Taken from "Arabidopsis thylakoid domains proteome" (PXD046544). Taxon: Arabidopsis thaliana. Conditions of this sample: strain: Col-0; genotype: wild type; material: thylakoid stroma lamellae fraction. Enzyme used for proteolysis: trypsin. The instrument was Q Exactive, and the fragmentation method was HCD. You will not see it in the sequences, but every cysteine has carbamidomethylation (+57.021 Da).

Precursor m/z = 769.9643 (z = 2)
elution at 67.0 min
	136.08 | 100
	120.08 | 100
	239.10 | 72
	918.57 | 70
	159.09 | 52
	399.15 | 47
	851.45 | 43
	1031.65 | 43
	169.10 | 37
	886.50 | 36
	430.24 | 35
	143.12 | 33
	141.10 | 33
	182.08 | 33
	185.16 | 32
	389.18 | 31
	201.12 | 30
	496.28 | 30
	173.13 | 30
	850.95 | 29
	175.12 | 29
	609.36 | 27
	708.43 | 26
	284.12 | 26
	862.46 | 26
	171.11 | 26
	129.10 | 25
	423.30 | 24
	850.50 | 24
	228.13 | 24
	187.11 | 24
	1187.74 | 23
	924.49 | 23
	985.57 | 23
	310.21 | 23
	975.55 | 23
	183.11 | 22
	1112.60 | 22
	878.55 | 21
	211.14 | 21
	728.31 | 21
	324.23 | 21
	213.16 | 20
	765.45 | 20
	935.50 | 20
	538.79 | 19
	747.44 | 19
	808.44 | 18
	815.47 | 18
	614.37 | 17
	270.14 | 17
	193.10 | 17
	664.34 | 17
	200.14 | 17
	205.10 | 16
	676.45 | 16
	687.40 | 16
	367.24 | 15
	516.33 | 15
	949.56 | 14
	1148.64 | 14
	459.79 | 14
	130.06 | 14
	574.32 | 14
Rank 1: LPLVPGVLELVGIGY
Match probability: 0.99
Close rivals: n/a
Molecular formula: C75H123N15O19 | Calculated monoisotopic mass: 1537.9120 Da | Precursor error: +1.4 ppm | Share of listed intensity explained: 29% | Protein's organism: Arabidopsis thaliana | Observed mass: 1537.914 Da | Cleavage: one end was not made by the enzyme
Matched peaks: Y immonium at 136.08 | y2 at 239.10 | b9 at 918.57 | b10 at 1031.65 | y1 at 182.08 | internal PGVLE at 496.28 | internal PGVLEL at 609.36 | b4 at 423.30 | internal GIG at 228.13 | b12 at 1187.74 | internal PLV at 310.21 | b2 at 211.14 | b3 at 324.23 | internal LVPG at 367.24